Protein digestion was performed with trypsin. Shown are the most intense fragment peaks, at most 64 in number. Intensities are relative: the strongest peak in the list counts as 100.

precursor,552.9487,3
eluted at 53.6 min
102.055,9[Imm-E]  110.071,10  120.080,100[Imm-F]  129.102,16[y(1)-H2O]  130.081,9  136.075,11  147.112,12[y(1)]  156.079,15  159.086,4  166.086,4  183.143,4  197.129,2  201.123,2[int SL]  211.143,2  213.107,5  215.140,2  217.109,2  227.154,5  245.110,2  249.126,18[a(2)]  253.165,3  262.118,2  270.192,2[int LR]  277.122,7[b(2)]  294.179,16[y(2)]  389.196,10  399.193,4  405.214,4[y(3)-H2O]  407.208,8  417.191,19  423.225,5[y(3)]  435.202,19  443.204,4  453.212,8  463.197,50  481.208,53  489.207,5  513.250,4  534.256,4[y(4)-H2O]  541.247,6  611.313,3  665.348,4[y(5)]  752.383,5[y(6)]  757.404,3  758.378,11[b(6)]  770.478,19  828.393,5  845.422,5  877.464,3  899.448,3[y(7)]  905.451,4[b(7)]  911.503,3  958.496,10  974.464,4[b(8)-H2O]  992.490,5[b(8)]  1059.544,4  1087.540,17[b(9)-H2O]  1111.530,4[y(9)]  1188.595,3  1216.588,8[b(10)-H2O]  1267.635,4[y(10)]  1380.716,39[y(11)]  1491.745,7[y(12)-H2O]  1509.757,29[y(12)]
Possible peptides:
1. FELRPDFSLEEFK, probability 0.99
Precursor mass error: +2.9 ppm | Backbone bonds with an ion: 10 of 12 | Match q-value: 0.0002 | Measured neutral mass: 1655.824 Da